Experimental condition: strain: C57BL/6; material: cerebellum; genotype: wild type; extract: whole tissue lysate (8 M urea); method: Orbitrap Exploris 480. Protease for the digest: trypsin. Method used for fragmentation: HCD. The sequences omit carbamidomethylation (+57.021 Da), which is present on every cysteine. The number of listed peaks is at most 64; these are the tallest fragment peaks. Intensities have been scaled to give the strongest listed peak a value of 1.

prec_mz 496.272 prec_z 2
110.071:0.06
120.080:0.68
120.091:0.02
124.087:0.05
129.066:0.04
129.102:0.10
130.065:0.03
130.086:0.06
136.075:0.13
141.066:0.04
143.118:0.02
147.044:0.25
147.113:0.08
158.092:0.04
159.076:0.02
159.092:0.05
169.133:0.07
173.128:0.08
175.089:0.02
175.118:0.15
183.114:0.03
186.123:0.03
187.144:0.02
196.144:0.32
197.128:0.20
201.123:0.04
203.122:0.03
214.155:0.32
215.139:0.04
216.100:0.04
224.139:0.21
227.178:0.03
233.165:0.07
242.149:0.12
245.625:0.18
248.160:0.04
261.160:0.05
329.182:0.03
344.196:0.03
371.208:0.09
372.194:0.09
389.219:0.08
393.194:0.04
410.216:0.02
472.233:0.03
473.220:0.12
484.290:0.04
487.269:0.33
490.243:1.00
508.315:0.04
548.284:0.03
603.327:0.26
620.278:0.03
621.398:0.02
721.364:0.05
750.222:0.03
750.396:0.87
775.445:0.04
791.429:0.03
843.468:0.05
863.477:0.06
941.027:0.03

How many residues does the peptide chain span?
A total of 8 residues.

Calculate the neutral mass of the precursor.
A neutral mass of 990.529 Da follows from (m/z − 1.00728) × 2.

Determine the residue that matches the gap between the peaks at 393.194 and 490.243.
Observed difference: 97.049. Matching residue: proline (P). Residue mass: 97.053.

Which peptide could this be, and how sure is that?
1. QLFLPSMR (99%)

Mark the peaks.
immonium F (120.08), y1-NH3 (158.09), y1 (175.12), a2 (214.16), b2-H2O (224.14), int(LF-CO) (233.17), b2 (242.15), y4(2+) (245.63), int(LF) (261.16), b3-H2O (371.21), b3-NH3 (372.19), b3 (389.22), y3 (393.19), y4-H2O (472.23), y4-NH3 (473.22), b4-H2O (484.29), precursor-H2O(2+) (487.27), y4 (490.24), y5 (603.33), y6 (750.40), y7 (863.48)

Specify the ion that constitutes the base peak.
m/z: 490.243 | Ion: y4 | Description: the last 4 residues (PSMR), charge 1+

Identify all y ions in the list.
y1, y3, y4, y5, y6 and y7.

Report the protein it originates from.
Guanine nucleotide exchange factor MSS4 (RABIF, P47224, Homo sapiens), residues 42 to 49 (shared; other genes: 1).